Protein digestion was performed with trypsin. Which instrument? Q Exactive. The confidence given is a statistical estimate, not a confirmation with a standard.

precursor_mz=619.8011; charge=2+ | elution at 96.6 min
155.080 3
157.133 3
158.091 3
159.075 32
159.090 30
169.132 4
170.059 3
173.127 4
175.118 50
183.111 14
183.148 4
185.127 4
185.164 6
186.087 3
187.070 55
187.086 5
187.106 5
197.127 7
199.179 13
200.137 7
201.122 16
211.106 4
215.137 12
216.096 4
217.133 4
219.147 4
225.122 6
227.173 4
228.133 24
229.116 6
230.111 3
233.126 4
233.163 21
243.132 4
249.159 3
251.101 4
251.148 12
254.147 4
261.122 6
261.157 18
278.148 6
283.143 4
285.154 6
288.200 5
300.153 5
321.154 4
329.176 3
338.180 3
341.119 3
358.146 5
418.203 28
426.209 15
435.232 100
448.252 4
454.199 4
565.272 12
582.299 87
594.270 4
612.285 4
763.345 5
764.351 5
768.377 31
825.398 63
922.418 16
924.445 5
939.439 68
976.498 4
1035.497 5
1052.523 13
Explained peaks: 175.118 is y1 +R | 338.180 is y2 +Y | 435.232 is y3 +P | 582.299 is y4 +F | 768.377 is y5 +W | 825.398 is y6 +G | 939.439 is y7 +N | 1052.523 is y8 +L | 187.070 is b2 +GE | 300.153 is b3 +L | 158.091 is y1-NH3 | 321.154 is y2-NH3 | 418.203 is y3-NH3 | 565.272 is y4-NH3 | 922.418 is y7-NH3 | 1035.497 is y8-NH3 | 159.075 is a2 | 200.137 is int(LN-CO) | 215.137 is int(EL-CO) | 225.122 is int(EL-H2O) | 228.133 is int(LN) | 233.126 is int(PY-CO) | 243.132 is int(EL) | 261.122 is int(PY) | 285.154 is int(LNG) | 358.146 is int(NGW) | 594.270 is int(WFPY) | 159.090 is imm W
Proposed sequence: GELNGWFPYR
Match confidence: confident
Elemental formula: C59H79N15O15; Calculated monoisotopic mass: 1237.5880 Da; Intensity explained: 73%; Bonds covered: 8 of 9; Neutral mass: 1237.588 Da; Residues the ladder does not order: G1-E2